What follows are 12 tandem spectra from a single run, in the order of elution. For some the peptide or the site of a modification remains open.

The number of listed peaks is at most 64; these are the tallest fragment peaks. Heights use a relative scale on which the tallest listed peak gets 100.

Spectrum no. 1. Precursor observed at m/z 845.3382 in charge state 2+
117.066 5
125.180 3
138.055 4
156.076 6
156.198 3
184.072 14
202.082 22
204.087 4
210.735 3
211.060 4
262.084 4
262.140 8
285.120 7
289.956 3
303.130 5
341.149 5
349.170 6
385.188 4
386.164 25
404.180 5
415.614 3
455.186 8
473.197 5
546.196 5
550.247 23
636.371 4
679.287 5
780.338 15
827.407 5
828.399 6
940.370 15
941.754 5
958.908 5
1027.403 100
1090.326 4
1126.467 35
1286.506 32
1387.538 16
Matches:
1) (cam)-SGTTC(cam)VSC(cam)TESNSDK	0.70
Fragment matches:
1027.403 y9
1126.467 y10
1286.506 y11
386.164 b4-18
550.247 y5
202.082 b2
1387.538 y12
940.370 y8
780.338 y7
184.072 b2-18
262.140 y2
285.120 b3-18
349.170 y3
117.066 a1
303.130 b3
679.287 y6
546.196 b5-18
404.180 b4
262.084 int TC(cam)

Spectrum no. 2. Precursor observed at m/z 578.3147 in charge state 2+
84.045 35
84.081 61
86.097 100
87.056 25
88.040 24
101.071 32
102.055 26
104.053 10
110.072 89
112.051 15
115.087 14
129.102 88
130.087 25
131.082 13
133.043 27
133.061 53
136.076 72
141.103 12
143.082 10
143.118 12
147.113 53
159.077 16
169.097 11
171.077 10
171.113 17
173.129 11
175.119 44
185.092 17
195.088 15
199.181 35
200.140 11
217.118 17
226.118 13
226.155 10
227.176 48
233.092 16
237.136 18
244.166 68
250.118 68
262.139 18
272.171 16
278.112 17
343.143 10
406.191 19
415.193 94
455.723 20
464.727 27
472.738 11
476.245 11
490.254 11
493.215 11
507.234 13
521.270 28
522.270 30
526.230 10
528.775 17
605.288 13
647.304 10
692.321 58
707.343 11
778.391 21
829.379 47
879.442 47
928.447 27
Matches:
1) ILVHSEATER as its M+1 isotope	0.99
Fragment matches:
86.097 immonium L/I
415.193 y7^2
110.072 immonium H
692.321 y6
227.176 b2
829.379 y7
175.119 y1
199.181 a2
84.045 immonium E-18
521.270 y9^2
928.447 y8
464.727 y8^2
102.055 immonium E
455.723 y8-18^2
406.191 y7-18^2
605.288 y5
476.245 y4

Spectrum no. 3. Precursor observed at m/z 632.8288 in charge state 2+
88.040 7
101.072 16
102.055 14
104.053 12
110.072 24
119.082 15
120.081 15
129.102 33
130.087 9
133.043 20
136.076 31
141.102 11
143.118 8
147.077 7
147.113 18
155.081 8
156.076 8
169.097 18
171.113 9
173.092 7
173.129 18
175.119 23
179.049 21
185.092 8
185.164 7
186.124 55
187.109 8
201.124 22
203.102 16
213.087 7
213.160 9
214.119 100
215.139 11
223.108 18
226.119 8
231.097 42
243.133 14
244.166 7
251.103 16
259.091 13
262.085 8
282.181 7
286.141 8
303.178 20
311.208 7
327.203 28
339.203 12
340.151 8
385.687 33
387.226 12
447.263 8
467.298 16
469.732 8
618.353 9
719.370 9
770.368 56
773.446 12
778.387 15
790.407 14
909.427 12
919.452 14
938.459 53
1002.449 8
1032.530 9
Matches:
1) TELATQDSGKGR as its M+2 isotope	0.20
2) TAQSDAIINFGK	0.10
The fragments do not clearly separate these candidates.
Fragment matches, taking the likeliest candidate:
231.097 b2
175.119 y1
203.102 a2
101.072 immonium Q
102.055 immonium E
919.452 y9
1032.530 y10
88.040 immonium D
213.087 b2-18

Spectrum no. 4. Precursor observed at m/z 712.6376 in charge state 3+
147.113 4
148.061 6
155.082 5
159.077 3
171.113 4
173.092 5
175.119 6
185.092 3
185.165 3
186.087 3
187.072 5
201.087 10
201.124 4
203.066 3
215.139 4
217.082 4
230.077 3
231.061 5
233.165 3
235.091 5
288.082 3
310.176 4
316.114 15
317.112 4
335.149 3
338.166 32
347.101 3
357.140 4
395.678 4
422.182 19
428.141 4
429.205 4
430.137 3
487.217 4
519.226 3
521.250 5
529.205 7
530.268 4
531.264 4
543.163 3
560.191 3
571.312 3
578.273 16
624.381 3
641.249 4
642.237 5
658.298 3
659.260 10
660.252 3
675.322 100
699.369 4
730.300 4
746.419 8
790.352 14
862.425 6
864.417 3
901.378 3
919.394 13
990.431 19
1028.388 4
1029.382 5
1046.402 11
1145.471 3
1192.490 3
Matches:
1) DDGSANVASDGGVAEDPGVSC(cam)R as its M+1 isotope	0.99
Fragment matches:
675.322 y6
338.166 y6^2
422.182 y3
990.431 y9
578.273 y5
316.114 int AED
790.352 y7
919.394 y8
1046.402 b12
201.087 int AE
659.260 b7
175.119 y1
642.237 b7-17
155.082 int PG
173.092 int AE-28
521.250 y4
1029.382 b12-17
231.061 b2
1028.388 b12-18
428.141 b5-18
730.300 b8
641.249 b7-18
395.678 y7^2
171.113 int VA
203.066 a2
230.077 int DGG
658.298 y6-17
1145.471 b13
159.077 int SA
901.378 y8-18
560.191 b6
186.087 int AN
335.149 y2
288.082 b3
543.163 b6-17

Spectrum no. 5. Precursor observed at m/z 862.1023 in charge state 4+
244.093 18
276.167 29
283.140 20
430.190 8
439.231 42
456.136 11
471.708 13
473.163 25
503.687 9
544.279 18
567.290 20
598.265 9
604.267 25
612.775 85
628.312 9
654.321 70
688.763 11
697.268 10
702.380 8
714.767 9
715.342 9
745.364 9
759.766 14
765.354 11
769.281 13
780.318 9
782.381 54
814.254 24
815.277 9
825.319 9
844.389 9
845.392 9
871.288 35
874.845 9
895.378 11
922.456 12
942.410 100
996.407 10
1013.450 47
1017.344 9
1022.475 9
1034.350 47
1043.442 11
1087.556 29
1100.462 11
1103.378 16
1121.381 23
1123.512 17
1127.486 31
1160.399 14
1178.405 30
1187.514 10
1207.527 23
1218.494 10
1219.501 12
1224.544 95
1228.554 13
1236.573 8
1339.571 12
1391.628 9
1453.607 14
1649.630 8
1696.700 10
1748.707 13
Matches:
1) NGC(cam)HC(cam)NAGYSGPTC(cam)LVNENDPNAC(cam)QSQYTR as its M+1 isotope	0.99
Fragment matches:
942.410 y7
1224.544 y10
612.775 y10^2
654.321 y5
782.381 y6
1013.450 y8
1034.350 b9
439.231 y3
871.288 b8
1127.486 y9
1178.405 b11
276.167 y2
473.163 int NEND
604.267 y10-17^2
1121.381 b10
1207.527 y10-17
283.140 int PNA
567.290 y4
244.093 int NE
1103.378 b10-18
1160.399 b11-18
759.766 b14-18^2
1453.607 y12
1748.707 b16
471.708 y7^2
1339.571 y11
765.354 y6-17
688.763 b13^2
1696.700 y14
825.319 b15^2
874.845 b16^2
1649.630 b15

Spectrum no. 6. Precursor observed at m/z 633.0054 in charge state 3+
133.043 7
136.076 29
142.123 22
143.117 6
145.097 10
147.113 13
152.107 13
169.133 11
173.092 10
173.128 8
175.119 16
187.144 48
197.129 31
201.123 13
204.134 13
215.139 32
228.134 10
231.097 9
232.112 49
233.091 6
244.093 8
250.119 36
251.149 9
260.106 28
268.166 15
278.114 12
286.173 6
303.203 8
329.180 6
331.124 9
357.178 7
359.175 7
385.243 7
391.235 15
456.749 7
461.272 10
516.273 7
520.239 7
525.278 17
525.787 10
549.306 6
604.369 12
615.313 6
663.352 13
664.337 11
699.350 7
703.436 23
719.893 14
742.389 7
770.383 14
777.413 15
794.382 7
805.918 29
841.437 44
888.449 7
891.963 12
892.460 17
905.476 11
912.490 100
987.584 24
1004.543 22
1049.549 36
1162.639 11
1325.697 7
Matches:
1) LTAGDIYLHPQAQEALR as its M+1 isotope	0.99
Fragment matches:
912.490 y8
187.144 a2
841.437 y15^2
1049.549 y9
215.139 b2
197.129 b2-18
136.076 immonium Y
805.918 y14^2
525.278 y9^2
892.460 y16^2 iso1
175.119 y1
777.413 y13^2
268.166 b3-18
719.893 y12^2
663.352 y11^2
891.963 y16^2
1162.639 y10
145.097 int TA-28
173.092 int TA
251.149 int LH
244.093 int AGD
516.273 y9-18^2
1325.697 y11
357.178 int AGDI
456.749 y8^2
286.173 b3

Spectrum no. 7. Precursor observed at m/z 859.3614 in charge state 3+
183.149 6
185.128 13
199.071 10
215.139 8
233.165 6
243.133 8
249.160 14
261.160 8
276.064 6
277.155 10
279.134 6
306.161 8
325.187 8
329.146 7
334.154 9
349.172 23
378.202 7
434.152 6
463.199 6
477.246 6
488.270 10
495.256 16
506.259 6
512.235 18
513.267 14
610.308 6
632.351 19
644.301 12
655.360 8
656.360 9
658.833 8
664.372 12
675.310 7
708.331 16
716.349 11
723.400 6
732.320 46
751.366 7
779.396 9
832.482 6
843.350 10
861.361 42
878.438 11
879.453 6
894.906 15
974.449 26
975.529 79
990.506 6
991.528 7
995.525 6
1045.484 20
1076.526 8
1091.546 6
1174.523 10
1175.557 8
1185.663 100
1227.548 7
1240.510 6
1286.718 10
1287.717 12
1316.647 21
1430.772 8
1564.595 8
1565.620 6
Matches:
1) YLTSTGQC(cam)VDDC(cam)EALEGYYSDK as its M+2 isotope	0.99
Fragment matches:
732.320 y6
861.361 y7
974.449 y8
349.172 y3
1045.484 y9
512.235 y4
249.160 a2
277.155 b2
843.350 y7-18
1174.523 y10
378.202 b3
329.146 y5-18^2
751.366 b7
1240.510 b11

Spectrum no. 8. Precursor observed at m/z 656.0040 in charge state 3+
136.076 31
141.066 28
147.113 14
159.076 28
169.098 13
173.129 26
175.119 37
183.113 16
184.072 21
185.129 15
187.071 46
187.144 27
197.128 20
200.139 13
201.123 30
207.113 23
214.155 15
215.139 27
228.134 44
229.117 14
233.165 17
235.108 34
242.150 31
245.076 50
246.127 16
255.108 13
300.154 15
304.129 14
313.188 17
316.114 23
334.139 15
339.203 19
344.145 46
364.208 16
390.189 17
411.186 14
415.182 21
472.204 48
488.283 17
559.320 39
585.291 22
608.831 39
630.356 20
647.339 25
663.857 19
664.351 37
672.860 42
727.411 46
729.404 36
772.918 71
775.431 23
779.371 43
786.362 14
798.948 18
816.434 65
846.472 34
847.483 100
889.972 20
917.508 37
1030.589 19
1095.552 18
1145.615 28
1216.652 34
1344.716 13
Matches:
1) ADFSSLQADLAAKEETLR as its M+1 isotope	0.99
Fragment matches:
772.918 y14^2
816.434 y15^2
187.071 b2
672.860 y12^2
608.831 y11^2
917.508 y8
664.351 y12-17^2
175.119 y1
729.404 y13^2
846.472 y7
1216.652 y11
1145.615 y10
159.076 a2
647.339 y5
775.431 y6
889.972 y16^2
1030.589 y9
663.857 y12-18^2
313.188 int LQA
300.154 int ADL
334.139 b3
1344.716 y12

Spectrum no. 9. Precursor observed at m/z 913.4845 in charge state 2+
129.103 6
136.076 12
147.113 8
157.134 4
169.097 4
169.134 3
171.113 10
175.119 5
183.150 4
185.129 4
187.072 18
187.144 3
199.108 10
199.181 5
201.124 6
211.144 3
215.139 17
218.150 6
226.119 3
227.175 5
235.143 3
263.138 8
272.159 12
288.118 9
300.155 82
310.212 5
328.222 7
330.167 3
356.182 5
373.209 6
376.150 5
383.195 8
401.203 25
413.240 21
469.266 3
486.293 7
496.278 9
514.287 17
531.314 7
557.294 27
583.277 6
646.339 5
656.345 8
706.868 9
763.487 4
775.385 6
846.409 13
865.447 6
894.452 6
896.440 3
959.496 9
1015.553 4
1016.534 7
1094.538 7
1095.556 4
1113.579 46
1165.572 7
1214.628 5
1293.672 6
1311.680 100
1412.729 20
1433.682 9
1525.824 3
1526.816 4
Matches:
1) DAILTPTPGLAEDIAEAK as its M+1 isotope	0.99
Fragment matches:
1311.680 y13
300.155 b3
1113.579 y11
557.294 y11^2
401.203 y4-17
413.240 b4
1412.729 y14
187.072 b2
514.287 b5
215.139 int LT
272.159 a3
199.108 int TP
171.113 int GL
496.278 b5-18
706.868 y14^2
147.113 y1
656.345 y13^2
486.293 a5
1016.534 y10
531.314 y5
328.222 int ILT
129.103 y1-18
218.150 y2
1293.672 y13-18
775.385 y7
583.277 int PGLAED
201.124 y2-17
227.175 int IL
1214.628 y12
646.339 y6
199.181 int IL-28
310.212 int ILT-18
1526.816 y15 iso1
185.129 int AI
157.134 int AI-28
187.144 int LT-28
330.167 y3-17
1525.824 y15

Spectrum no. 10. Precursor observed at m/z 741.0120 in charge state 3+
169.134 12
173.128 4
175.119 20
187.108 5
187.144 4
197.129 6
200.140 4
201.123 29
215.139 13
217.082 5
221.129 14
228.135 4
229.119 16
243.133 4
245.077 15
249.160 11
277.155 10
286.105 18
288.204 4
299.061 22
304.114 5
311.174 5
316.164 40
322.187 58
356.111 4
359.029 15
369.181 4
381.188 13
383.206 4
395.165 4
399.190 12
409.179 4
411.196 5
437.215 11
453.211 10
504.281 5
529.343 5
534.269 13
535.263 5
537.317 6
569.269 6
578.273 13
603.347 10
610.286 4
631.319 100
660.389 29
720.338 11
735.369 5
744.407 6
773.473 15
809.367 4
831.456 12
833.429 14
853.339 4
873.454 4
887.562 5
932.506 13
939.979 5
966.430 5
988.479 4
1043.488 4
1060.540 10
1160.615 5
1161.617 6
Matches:
1) IYFADSLYEEDEIPPDFR as its M+2 isotope	0.99
Fragment matches:
631.319 y5
322.187 y2
316.164 y5^2
175.119 y1
534.269 y4
437.215 y3
249.160 a2
277.155 b2
744.407 y6
873.454 y7
988.479 y8
610.286 b5

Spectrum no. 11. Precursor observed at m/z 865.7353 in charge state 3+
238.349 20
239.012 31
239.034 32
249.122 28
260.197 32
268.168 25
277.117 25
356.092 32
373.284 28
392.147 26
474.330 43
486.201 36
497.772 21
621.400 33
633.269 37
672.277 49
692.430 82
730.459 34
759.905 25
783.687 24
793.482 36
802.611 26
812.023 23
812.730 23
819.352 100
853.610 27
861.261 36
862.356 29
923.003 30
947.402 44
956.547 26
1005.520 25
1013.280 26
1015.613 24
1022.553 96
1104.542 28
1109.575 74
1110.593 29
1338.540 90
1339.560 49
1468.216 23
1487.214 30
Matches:
1) WPDC(cam)IFQFEDFSNDTAFTLLK as its M+1 isotope	0.99
Fragment matches:
819.352 b6
1022.553 y9
1338.540 b10
692.430 y6
1109.575 y10
672.277 b5
947.402 b7
474.330 y4
633.269 int PDC(cam)IF
486.201 int PDC(cam)I
793.482 y7
621.400 y5
260.197 y2
249.122 int FT
373.284 y3
392.147 int FED
1005.520 y9-17
277.117 int FE

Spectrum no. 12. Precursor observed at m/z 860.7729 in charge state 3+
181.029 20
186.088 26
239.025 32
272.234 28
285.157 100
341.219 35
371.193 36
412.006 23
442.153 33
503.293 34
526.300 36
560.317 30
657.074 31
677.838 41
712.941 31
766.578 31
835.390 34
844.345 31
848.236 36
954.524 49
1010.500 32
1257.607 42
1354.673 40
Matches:
1) NAVAAVVVGDLESPTFYEDVLGWK as its M+1 isotope	0.90
Fragment matches:
285.157 b3
1257.607 y10
677.838 y11^2
1354.673 y11
371.193 int VVGD
526.300 b6
341.219 int VAAV
503.293 y4
186.088 b2

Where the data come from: Species sampled: Giardia lamblia ATCC 50803. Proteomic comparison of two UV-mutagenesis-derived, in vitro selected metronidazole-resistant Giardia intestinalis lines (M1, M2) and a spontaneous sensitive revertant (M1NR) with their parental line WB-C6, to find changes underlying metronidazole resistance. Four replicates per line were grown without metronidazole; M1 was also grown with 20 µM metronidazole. Sample conditions: material: trophozoite cells; medium: TYI-S-33; strain: WB-C6; genotype: parental, metronidazole sensitive. Proteins were subjected to digestion with trypsin. Run on Q Exactive Plus, fragmented with HCD.